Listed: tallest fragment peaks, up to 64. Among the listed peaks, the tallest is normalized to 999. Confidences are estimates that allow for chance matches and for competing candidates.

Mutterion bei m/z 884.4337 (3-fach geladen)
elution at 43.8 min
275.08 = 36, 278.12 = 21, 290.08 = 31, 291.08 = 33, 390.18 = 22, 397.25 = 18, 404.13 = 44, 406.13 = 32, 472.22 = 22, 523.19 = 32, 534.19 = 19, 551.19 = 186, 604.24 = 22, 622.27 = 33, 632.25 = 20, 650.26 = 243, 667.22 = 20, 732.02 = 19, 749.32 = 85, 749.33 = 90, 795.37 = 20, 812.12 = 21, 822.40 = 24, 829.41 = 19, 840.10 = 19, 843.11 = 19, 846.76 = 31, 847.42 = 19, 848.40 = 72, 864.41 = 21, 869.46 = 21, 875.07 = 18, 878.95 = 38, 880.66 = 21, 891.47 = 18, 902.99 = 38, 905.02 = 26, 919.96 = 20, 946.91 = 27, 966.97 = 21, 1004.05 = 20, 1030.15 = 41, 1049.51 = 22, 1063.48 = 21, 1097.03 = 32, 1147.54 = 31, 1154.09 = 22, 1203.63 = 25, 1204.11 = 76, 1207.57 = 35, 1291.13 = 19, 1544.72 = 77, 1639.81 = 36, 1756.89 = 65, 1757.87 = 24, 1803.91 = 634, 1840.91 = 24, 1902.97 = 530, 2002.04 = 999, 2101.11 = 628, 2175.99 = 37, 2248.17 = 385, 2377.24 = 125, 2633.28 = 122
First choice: GGC(cam)EFVVVPEVEFSREDLVNEIK
Probability: 90%
Calculated monoisotopic mass: 2650.2949 Da | Mass error: -5.9 ppm | Matched intensity: 70% | Source protein: ATP-dependent 6-phosphofructokinase isozyme 1 (pfkA, P0A797) | Protein's organism: Escherichia coli | Observed mass: 2650.279 Da | Termini: one end was not made by the enzyme | Residues whose order the peaks leave open: G1-E4, P9-K23
Peak annotations:
275.08 = 36 ?, 278.12 = 21 ?, 290.08 = 31 int(C(cam)E), 291.08 = 33 ?, 390.18 = 22 ?, 397.25 = 18 ?, 404.13 = 44 b(4), 406.13 = 32 ?, 472.22 = 22 ?, 523.19 = 32 a(5), 534.19 = 19 ?, 551.19 = 186 b(5), 604.24 = 22 ?, 622.27 = 33 a(6), 632.25 = 20 b(6)-H2O, 650.26 = 243 b(6), 667.22 = 20 ?, 732.02 = 19 ?, 749.32 = 85 b(7), 749.33 = 90 ?, 795.37 = 20 ?, 812.12 = 21 ?, 822.40 = 24 ?, 829.41 = 19 ?, 840.10 = 19 ?, 843.11 = 19 ?, 846.76 = 31 ?, 847.42 = 19 ?, 848.40 = 72 b(8), 864.41 = 21 ?, 869.46 = 21 ?, 875.07 = 18 ?, 878.95 = 38 ?, 880.66 = 21 ?, 891.47 = 18 ?, 902.99 = 38 ?, 905.02 = 26 ?, 919.96 = 20 ?, 946.91 = 27 ?, 966.97 = 21 ?, 1004.05 = 20 ?, 1030.15 = 41 ?, 1049.51 = 22 ?, 1063.48 = 21 ?, 1097.03 = 32 ?, 1147.54 = 31 ?, 1154.09 = 22 ?, 1203.63 = 25 ?, 1204.11 = 76 ?, 1207.57 = 35 ?, 1291.13 = 19 ?, 1544.72 = 77 ?, 1639.81 = 36 ?, 1756.89 = 65 ?, 1757.87 = 24 ?, 1803.91 = 634 y(15), 1840.91 = 24 ?, 1902.97 = 530 y(16), 2002.04 = 999 y(17), 2101.11 = 628 y(18), 2175.99 = 37 ?, 2248.17 = 385 y(19), 2377.24 = 125 ?, 2633.28 = 122 ?

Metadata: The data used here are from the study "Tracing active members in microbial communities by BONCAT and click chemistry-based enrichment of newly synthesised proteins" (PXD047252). Organisms in this study: Saccharomyces cerevisiae and Escherichia coli str. K-12 substr. W3110. The sample: extract: newly synthesised protein eluate (amino acid-blocked streptavidin beads). Protease for the digest: trypsin. Measured on Bruker Daltonics timsTOF series.